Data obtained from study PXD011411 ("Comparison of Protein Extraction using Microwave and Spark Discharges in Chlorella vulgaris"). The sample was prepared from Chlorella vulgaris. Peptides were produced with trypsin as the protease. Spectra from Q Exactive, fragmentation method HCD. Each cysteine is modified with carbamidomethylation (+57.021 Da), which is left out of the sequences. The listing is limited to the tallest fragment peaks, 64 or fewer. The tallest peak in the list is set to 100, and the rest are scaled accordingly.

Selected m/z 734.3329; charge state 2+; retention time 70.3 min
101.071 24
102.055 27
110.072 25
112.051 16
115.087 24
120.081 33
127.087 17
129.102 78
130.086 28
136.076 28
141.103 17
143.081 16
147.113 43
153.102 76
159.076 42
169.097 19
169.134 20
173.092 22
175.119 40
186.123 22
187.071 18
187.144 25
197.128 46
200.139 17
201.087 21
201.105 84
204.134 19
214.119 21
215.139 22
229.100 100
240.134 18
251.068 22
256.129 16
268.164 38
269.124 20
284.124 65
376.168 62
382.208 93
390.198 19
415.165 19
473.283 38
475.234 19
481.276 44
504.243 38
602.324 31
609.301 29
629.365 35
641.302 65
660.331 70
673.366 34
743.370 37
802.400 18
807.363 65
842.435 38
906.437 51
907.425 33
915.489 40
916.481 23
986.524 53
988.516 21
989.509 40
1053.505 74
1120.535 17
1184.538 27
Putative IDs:
- DAPMFVM(+15.99)GVNNEK	very strong, 99%
Formula: C62H98N16O21S2
Calculated monoisotopic mass: 1466.6534 Da
Share of listed intensity explained: 44%
Cleavages seen: 9 of 12
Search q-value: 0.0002
Peak annotations:
102.06	immonium E
120.08	immonium F
129.10	y1-H2O
130.09	y1-NH3
147.11	y1
159.08	a2
187.07	b2
256.13	a3
284.12	b3
376.17	int(PMF)
390.20	y3
415.17	b4
475.23	int(PMFV)
504.24	y4
609.30	y11-CH4SO²⁺
641.30	y11²⁺
660.33	y6
743.37	y7-CH4SO
807.36	y7
842.44	y8-CH4SO
906.44	y8
989.51	y9-CH4SO
1053.51	y9
1184.54	y10